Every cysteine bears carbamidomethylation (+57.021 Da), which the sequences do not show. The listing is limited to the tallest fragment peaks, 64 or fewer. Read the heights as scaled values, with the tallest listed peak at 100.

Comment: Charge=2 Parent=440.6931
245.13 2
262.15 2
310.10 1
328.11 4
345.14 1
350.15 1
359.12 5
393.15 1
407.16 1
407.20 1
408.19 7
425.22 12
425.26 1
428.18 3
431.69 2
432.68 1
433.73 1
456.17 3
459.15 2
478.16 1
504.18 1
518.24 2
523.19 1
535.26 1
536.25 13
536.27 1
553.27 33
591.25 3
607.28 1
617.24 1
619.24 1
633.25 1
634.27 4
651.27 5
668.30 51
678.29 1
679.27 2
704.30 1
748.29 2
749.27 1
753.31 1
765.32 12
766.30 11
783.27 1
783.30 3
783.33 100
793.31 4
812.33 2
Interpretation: PDDQYSR 0.99
Modifications: none
Calculated monoisotopic mass: 879.3723 Da
Error: -0.7 ppm
Explained intensity: 87%
Bond coverage: 5 of 6
Observed mass: 879.372 Da
Residues whose order the peaks leave open: S6-R7
Identified fragments:
mz,ion
262.15,y2
425.22,y3
553.27,y4
668.30,y5
783.33,y6
328.11,b3
456.17,b4
619.24,b5
245.13,y2-NH3
407.20,y3-H2O
408.19,y3-NH3
535.26,y4-H2O
536.25,y4-NH3
651.27,y5-NH3
765.32,y6-H2O
766.30,y6-NH3
310.10,b3-H2O
428.18,a4
591.25,a5
431.69,parent-H2O++
359.12,int(DDQ)
407.16,int(DQY)

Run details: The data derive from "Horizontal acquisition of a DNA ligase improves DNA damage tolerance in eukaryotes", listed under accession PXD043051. The sample under study is from Adineta vaga. Sample conditions: material: whole animal soluble protein extract. The proteins were cleaved with trypsin. MS/MS acquired on timsTOF Pro.